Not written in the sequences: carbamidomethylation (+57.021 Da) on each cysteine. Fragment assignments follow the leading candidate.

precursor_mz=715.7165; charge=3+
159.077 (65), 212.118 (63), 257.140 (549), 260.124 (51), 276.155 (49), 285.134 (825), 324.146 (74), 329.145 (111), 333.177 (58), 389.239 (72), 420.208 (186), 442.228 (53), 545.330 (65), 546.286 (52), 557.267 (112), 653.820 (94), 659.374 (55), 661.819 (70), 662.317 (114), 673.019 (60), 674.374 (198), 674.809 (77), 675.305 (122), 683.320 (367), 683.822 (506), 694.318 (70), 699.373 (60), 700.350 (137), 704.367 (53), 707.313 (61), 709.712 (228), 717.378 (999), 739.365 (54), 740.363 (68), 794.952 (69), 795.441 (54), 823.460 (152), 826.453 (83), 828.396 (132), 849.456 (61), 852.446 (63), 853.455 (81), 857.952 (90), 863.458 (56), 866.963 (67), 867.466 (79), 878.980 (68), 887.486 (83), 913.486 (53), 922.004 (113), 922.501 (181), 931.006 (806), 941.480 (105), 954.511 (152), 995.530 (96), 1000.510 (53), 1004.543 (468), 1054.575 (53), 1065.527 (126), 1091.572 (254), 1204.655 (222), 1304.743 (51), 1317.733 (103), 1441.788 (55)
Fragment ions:
| m/z | ion |
|---|---|
| 276.16 | y2 +EK |
| 333.18 | y3 +G |
| 420.21 | y4 +S |
| 557.27 | y5 +H |
| 826.45 | y7 +RI |
| 954.51 | y8 +Q |
| 1091.57 | y9 +H |
| 546.29 | y9++ |
| 1204.66 | y10 +L |
| 1317.73 | y11 +I |
| 659.37 | y11++ |
| 823.46 | y15++ |
| 887.49 | y16++ +Q |
| 931.01 | y17++ +S |
| 1004.54 | y18++ +F |
| 285.13 | b2 +HF |
| 828.40 | b8 |
| 941.48 | b9 +I |
| 1054.58 | b10 +L |
| 863.46 | b15++ |
| 878.98 | y16-NH3++ |
| 922.00 | y17-H2O++ |
| 922.50 | y17-NH3++ |
| 995.53 | y18-H2O++ |
| 257.14 | a2 |
| 913.49 | a9 |
| 709.71 | precursor-H2O+++ |
| 159.08 | int SA |
Top candidate: HFSQGSALILHQRIHSGEK
Estimated probability: 99%
Modified residues: none
Formula: C94H149N31O27
Mass error: +1.7 ppm
Explained intensity: 55%
Backbone bonds with an ion: 13 of 18
Protein match: Zinc finger protein 24 (ZNF24, P17028)
Protein's organism: Homo sapiens
Precursor neutral mass: 2144.128 Da

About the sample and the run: The biological material was derived from Homo sapiens. The sample was digested using trypsin. Fragmentation mode: HCD.